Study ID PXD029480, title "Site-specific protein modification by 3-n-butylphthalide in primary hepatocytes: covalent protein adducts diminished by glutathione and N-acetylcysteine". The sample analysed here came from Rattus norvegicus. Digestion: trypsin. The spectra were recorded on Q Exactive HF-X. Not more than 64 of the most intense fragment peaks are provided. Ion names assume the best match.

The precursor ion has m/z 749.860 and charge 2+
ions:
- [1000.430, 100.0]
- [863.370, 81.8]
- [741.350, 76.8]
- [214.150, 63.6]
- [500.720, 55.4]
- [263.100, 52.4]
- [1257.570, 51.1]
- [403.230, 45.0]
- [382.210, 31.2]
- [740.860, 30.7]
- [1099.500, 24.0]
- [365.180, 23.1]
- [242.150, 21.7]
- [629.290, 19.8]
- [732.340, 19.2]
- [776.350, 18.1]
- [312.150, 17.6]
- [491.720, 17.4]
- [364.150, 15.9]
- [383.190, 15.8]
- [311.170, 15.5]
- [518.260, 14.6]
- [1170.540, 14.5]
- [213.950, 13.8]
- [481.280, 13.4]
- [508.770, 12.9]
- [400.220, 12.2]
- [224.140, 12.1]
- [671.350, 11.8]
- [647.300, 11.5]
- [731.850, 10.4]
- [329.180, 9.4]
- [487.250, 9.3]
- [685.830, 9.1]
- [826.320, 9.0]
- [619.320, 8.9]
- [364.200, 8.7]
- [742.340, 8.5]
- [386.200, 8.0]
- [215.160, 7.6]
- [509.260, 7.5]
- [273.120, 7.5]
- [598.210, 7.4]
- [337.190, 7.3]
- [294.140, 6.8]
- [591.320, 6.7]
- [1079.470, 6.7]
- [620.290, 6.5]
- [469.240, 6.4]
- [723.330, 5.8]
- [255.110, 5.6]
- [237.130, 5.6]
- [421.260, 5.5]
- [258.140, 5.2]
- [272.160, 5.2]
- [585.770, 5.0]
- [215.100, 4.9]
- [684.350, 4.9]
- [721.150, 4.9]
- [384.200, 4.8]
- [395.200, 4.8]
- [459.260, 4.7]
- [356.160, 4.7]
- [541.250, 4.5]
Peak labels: b2-H2O (224.14) | b2 (242.15) | int ISA (272.16) | y2-NH3 (273.12) | b3-H2O (311.17) | b3 (329.18) | b4-H2O (382.21) | b4-NH3 (383.19) | y3-NH3 (386.20) | b4 (400.22) | y3 (403.23) | b5-H2O (481.28) | y8-H2O(2+) (491.72) | y8(2+) (500.72) | y4 (518.26) | y9-H2O(2+) (541.25) | y10(2+) (585.77) | b6-NH3 (619.32) | y11-H2O(2+) (620.29) | y11(2+) (629.29) | y5 (647.30) | y12(2+) (685.83) | prec-H2O(2+) (740.86) | prec-NH3(2+) (741.35) | y6 (776.35) | y7 (863.37) | y8 (1000.43) | b10-NH3 (1079.47) | y9 (1099.50) | y10 (1170.54) | y11 (1257.57)
Best match: QISAVHSEEDIDR (0.99)
Calculated monoisotopic mass: 1497.7059 Da
Intensity explained: 66%
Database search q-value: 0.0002
Organism: Rattus norvegicus
Cleavage: one end was not made by the enzyme